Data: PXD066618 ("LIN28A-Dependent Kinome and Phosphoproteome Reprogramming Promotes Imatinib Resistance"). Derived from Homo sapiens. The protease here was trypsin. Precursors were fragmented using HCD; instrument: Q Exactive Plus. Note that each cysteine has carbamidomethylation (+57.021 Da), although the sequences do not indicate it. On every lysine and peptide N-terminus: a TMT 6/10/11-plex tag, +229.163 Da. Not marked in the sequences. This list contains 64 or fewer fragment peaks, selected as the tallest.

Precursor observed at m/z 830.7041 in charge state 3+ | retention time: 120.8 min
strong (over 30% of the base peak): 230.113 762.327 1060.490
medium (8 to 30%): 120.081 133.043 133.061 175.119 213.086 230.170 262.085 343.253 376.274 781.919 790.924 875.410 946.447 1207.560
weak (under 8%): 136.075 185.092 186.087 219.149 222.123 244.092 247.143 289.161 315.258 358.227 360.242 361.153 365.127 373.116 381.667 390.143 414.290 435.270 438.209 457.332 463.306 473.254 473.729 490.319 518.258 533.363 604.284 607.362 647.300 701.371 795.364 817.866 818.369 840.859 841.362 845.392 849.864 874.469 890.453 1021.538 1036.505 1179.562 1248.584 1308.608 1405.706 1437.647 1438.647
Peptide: QCEDLANFTENM[+15.9949]VVFGCPN
Assignment confidence: 99%
Lower-ranked matches: none found
Formula: C102[13C]4H161N26[15N]O36S3
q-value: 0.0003
Protein: Complement C3 (C3, Q2UVX4)
Position in protein: 1643-1661
Species: Bos taurus
Annotated peaks:
230.113	y2
762.327	b4
1060.490	b7
120.081	Imm-F
946.447	b6
875.410	b5
230.170	intact tag
213.086	y2-NH3
1207.560	b8
133.061	y1
133.043	Imm-C(cam)
262.085	internal NM[+15.9949]
647.300	b3
373.116	y3-NH3
358.227	b1
1179.562	a8
365.127	internal FGC
518.258	b2
361.153	internal NM[+15.9949]V
390.143	y3
1438.647	b10 iso1
1308.608	b9
244.092	internal EN
219.149	internal VF-CO
1437.647	b10
247.143	internal VF
186.087	internal AN